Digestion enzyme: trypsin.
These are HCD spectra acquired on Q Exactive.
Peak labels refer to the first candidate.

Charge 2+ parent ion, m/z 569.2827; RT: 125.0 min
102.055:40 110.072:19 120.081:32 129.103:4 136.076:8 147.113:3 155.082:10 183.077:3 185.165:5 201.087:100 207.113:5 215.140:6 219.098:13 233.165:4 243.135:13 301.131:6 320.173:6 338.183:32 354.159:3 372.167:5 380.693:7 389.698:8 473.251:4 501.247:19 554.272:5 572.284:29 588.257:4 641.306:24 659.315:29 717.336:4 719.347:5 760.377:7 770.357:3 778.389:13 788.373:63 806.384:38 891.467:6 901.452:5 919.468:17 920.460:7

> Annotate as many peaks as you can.
y2: 219.098
b3: 338.183
b4: 501.247
b5: 572.284
b6: 659.315
b7: 806.384
b8: 919.468
y2-H2O: 201.087
b3-H2O: 320.173
b5-H2O: 554.272
b6-H2O: 641.306
b7-H2O: 788.373
b8-H2O: 901.452
a4: 473.251
a7: 778.389
LE-CO internal: 215.140
LE internal: 243.135
HY internal: 301.131
HYA internal: 372.167
immonium E: 102.055
immonium H: 110.072
immonium F: 120.081
immonium Y: 136.076

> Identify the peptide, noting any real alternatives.
SLHYASFLEA, near certain

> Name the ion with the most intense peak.
m/z 201.087 is identified as y2-H2O, representing the last 2 residues (EA), charge 1+ after loss of water.

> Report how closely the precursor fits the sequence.
The expected m/z is 569.2824, making the error +0.5 ppm.

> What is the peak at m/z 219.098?
m/z 219.098 is assigned as y2, that is, the last 2 residues (EA), charge 1+.